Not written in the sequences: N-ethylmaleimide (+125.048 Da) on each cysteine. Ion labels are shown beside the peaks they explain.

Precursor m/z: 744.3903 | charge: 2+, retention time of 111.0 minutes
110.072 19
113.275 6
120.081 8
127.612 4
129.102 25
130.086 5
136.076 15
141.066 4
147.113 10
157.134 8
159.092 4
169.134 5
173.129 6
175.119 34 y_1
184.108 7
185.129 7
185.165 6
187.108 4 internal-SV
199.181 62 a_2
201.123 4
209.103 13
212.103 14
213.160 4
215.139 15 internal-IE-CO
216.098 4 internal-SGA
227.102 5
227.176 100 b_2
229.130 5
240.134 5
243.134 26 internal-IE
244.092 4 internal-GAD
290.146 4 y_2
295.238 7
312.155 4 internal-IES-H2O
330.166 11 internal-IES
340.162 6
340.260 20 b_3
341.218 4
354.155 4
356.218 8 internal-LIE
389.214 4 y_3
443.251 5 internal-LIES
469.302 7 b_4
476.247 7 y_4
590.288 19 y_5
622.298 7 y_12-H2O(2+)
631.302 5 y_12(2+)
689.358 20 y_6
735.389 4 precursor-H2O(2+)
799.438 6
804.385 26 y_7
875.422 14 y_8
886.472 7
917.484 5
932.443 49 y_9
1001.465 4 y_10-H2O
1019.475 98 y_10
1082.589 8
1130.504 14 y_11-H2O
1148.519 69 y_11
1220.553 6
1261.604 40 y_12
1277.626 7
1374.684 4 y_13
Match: LLIESGADVNSVDR, confident, 99%
Modified residues: none | Elemental formula: C62H106N18O24 | Calculated mass: 1486.7627 Da | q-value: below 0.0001 | Precursor neutral mass: 1486.766 Da | Stretches of unproven order: none

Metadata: Sample from Drosophila melanogaster. Sample conditions: strain: S2R+; material: cells; genotype: control knockdown (lacZ dsRNA). Enzyme: trypsin. The instrument in this experiment was Q Exactive Plus; ions were fragmented by HCD.